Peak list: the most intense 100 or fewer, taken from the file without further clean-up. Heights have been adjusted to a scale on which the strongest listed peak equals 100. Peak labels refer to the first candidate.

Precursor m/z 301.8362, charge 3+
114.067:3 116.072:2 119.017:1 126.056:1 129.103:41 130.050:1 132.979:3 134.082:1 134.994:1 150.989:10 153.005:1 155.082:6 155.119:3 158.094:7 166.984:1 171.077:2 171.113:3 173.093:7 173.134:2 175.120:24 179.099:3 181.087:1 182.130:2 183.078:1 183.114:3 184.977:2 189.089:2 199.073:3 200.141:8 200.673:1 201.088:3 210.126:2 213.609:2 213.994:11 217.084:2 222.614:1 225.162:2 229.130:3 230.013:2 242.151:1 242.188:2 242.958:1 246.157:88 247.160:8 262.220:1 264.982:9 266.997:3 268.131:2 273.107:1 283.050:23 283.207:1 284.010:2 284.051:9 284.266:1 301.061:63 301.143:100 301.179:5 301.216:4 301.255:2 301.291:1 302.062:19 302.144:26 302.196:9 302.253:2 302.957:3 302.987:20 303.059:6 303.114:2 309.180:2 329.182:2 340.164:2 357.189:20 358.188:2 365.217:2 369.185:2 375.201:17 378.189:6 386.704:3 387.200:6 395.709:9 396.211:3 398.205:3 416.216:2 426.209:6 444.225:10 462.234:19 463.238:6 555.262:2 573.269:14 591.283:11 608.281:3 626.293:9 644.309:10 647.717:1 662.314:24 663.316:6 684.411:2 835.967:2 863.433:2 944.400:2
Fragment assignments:
175.12  y1 +R
246.16  y2 +A
375.20  y3 +E
462.23  y4 +S
591.28  y5 +E
662.31  y6 +A
395.71  y7²⁺ +K
242.19  b2 +LK
158.09  y1-NH3
229.13  y2-NH3
357.19  y3-H2O
179.10  y3-H2O²⁺
444.23  y4-H2O
222.61  y4-H2O²⁺
573.27  y5-H2O
644.31  y6-H2O
386.70  y7-H2O²⁺
225.16  b2-NH3
173.09  internal AE-CO
183.08  internal AE-H2O
189.09  internal ES-CO
199.07  internal ES-H2O
200.14  internal KA
201.09  internal AE
217.08  internal ES
329.18  internal KAE
416.22  internal KAES
247.16  y2 isotope
396.21  y7²⁺ isotope
463.24  y4 isotope
663.32  y6 isotope
Proposed sequence: LKAESEAR (99%)
Mods: none | Calculated monoisotopic mass: 902.4821 Da | Precursor error: +5.1 ppm | Matched intensity: 40% | Bonds covered: 7 of 7 | Taxon: Homo sapiens | Order taken from the database: none

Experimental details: Taxon: Homo sapiens. enzyme=trypsin. Method used for fragmentation: HCD.